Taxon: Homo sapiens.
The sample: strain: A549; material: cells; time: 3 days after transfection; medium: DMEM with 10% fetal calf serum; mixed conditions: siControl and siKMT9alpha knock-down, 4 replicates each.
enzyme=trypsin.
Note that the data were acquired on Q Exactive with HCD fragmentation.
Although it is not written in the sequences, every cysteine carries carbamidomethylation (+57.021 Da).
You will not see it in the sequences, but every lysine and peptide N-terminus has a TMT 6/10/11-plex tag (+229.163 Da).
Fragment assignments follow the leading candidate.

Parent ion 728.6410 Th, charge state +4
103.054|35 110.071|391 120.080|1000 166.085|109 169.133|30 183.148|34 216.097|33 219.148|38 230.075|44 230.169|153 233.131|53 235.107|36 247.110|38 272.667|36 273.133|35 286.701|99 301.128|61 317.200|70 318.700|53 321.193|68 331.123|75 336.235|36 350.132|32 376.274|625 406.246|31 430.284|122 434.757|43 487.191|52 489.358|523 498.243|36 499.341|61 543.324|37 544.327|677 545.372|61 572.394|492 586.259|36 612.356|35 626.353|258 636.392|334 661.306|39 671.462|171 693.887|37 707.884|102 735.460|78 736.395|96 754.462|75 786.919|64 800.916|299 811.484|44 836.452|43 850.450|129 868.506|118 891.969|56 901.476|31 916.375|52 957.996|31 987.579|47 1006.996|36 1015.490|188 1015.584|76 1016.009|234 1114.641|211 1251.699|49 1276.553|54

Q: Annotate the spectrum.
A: y1 +K 376.27, y2 +L 489.36, y3 +M(ox) 636.39, y3^2+ 318.70, y4 +V 735.46, b1 +S 317.20, b2 +I 430.28, b3 +N 544.33, b5 +PL 754.46, b6 +G 811.48, b7 +G 868.51, b9 +FV 1114.64, b10 +H 1251.70, b10^2+ 626.35, b11^2+ +Y 707.88, b12^2+ +G 736.40, b13^2+ +E 800.92, b14^2+ +V 850.45, b16^2+ +TN 958.00, y3-CH4SO 572.39, y3-CH4SO^2+ 286.70, y4-CH4SO 671.46, b15-H2O^2+ 891.97, b17-NH3^2+ 1007.00, internal-TN 216.10, internal-ND 230.08, internal-VM(ox) 247.11, internal-HY-CO 273.13, internal-HY 301.13, internal-TND 331.12, internal-YGE 350.13, internal-HYGE 487.19, Imm-H 110.07, Imm-F 120.08, tag ion 230.17

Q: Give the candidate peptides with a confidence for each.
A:
* SINPLGGFVHYGEVTNDFVM(ox)LK: almost certain